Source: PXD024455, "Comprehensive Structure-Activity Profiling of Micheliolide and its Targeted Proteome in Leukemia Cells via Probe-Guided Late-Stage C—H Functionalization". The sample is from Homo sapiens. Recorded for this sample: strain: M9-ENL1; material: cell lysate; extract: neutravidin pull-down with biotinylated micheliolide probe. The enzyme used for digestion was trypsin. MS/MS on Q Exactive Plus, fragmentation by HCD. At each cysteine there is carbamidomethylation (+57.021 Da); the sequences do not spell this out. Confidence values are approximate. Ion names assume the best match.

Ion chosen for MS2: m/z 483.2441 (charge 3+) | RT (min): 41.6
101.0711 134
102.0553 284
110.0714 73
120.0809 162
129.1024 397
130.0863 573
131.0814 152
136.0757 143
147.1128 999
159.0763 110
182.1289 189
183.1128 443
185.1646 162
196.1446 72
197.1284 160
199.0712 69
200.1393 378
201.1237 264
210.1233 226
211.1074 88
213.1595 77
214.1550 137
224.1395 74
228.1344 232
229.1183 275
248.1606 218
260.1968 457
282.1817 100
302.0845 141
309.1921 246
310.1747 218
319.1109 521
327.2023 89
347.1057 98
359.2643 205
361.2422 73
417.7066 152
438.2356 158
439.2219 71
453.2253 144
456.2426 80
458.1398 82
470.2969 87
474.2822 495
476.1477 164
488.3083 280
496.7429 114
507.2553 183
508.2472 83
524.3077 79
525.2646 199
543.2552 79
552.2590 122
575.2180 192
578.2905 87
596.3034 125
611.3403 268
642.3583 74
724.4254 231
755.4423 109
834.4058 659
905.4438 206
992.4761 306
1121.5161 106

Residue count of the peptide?
Number of residues: 14.

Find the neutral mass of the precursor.
The calculation (m/z − 1.00728) × 3 returns 1446.710 Da.

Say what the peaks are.
  101.07 a1
  102.06 Imm-E
  129.10 y1-H2O
  130.09 y1-NH3
  147.11 y1
  200.14 a2
  210.12 b2-H2O
  211.11 b2-NH3
  228.13 b2
  309.19 b3-H2O
  310.17 b3-NH3
  327.20 b3
  438.24 b4-H2O
  439.22 b4-NH3
  453.23 y9++
  456.24 b4
  496.74 y10++
  507.26 y5
  525.26 b5-H2O
  552.26 y11-H2O++
  905.44 y9
  992.48 y10
  1121.52 y11

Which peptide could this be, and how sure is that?
QVVESVGNQM[Oxidation]GVGK (very high)

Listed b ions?
b2, b3 and b4.

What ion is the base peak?
Ion y1 is the peak at m/z 147.1128: the last residue (K), charge 1+.

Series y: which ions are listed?
y1, y5, y9, y10 and y11.